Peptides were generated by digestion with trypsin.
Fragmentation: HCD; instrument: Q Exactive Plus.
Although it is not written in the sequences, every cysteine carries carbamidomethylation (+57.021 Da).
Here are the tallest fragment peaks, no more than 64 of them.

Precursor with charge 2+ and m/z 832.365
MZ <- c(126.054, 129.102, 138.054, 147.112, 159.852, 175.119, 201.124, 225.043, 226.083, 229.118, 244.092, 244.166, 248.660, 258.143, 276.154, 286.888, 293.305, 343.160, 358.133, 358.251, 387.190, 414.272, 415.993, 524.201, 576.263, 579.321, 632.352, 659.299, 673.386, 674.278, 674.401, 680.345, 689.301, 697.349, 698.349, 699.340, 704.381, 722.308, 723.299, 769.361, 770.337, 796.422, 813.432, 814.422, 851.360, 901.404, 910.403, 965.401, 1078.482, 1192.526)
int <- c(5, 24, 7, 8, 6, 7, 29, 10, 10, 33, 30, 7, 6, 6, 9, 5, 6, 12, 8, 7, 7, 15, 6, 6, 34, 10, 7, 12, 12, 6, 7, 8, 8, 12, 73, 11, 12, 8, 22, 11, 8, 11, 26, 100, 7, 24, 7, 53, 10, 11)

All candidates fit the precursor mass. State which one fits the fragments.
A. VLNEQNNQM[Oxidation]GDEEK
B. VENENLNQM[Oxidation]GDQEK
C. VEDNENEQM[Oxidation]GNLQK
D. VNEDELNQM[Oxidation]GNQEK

Candidate B.

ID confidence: 0.99
Labelled peaks:
147.112	y(1)+
276.154	y(2)+
576.263	y(5)+
723.299	y(6)+
851.360	y(7)+
965.401	y(8)+
1078.482	y(9)+
1192.526	y(10)+
229.118	b(2)+
343.160	b(3)+
699.340	b(6)+
129.102	y(1)-H2O+
258.143	y(2)-H2O+
387.190	y(3)-NH3+
659.299	y(6)-CH4SO+
901.404	y(8)-CH4SO+
201.124	a(2)+
358.133	internal NEN